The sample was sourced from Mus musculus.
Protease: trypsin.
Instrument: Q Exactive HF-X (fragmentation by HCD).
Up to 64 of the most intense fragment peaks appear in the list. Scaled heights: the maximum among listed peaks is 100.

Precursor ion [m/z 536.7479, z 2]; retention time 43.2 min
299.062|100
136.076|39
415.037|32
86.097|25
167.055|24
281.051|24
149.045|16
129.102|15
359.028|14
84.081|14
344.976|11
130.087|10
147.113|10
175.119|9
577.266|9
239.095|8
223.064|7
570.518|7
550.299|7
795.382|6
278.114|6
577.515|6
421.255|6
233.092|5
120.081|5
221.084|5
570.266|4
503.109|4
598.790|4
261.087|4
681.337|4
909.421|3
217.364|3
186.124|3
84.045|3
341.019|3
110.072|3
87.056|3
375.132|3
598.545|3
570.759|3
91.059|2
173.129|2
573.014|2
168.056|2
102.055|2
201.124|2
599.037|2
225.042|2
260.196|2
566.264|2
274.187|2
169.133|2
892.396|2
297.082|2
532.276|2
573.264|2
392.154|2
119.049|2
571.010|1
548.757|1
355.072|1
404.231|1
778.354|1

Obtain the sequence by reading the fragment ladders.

The neutral mass of the precursor (m/z 536.7479, 2+) is 1071.481 Da.

y series, read from the C-terminus, beginning at water plus a proton (19.018):
y1 175.119: +156.101 = R
y2 274.187: +99.068 = V
y3 421.255: +147.068 = F
y4 550.299: +129.044 = E
y5 681.337: +131.038 = M
y6 795.382: +114.045 = N
y7 909.421: +114.039 = N
Last y -> MH+ (whole peptide): 163.07 = Y

b series read N-terminus first; origin at a proton (1.007):
b2 278.114: +277.107 = a gap that may be N + Y (this step gives no order)
b3 392.154: +114.040 = N

Result: YNNMEFVR, 1071.481 Da (calculated).

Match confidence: confident
Identified fragments: immonium E-H2O (84.045), immonium N (87.056), immonium E (102.055), immonium F (120.081), immonium Y (136.076), y1+ (175.119), b2-NH3+ (261.087), y2+ (274.187), b2+ (278.114), b3-NH3+ (375.132), b3+ (392.154), y3-NH3+ (404.231), y3+ (421.255), y4+ (550.299), y5+ (681.337), y6-NH3+ (778.354), y6+ (795.382), y7-NH3+ (892.396), y7+ (909.421)